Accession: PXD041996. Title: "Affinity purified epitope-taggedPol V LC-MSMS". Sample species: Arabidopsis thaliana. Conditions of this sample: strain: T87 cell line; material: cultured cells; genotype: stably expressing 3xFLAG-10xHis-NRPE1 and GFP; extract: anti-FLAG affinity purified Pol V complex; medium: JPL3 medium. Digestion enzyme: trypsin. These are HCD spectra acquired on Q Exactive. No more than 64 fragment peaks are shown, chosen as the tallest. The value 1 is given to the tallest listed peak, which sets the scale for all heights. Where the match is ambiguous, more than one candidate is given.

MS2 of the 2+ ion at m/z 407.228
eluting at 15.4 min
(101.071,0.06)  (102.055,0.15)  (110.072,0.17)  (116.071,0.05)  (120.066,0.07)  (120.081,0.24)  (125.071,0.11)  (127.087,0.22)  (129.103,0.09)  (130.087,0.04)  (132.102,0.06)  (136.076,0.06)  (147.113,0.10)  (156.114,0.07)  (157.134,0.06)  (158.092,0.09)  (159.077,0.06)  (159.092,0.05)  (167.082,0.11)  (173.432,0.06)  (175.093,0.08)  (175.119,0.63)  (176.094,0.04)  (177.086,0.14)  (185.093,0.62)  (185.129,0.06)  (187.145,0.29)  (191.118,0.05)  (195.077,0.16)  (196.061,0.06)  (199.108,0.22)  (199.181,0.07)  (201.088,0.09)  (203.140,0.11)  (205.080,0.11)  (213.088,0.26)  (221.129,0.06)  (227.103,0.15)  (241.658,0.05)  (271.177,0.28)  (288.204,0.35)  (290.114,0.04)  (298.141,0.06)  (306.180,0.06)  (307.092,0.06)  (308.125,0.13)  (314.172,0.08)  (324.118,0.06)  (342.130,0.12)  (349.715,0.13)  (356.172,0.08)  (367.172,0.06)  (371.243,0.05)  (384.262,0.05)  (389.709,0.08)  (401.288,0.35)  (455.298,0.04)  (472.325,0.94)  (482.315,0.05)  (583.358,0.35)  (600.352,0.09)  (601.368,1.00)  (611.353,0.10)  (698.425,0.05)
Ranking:
- DPEAIIR: 95%
- DPEALLR: 5%
Share of listed intensity explained: 65% | Neutral mass: 812.441 Da | Stretches of unproven order: none
Assigned peaks (first sequence):
- Imm-E, 102.055
- int(AI-CO), 157.134
- y1-NH3, 158.092
- y1, 175.119
- a2, 185.093
- int(AI), 185.129
- b2-H2O, 195.077
- int(PE-CO), 199.108
- int(EA), 201.088
- b2, 213.088
- int(PE), 227.103
- y2-NH3, 271.177
- y2, 288.204
- int(PEA), 298.141
- int(EAI), 314.172
- b3-H2O, 324.118
- b3, 342.130
- y6^2, 349.715
- y3-NH3, 384.262
- y3, 401.288
- y4-NH3, 455.298
- y4, 472.325
- y5-H2O, 583.358
- y5, 601.368
- y6, 698.425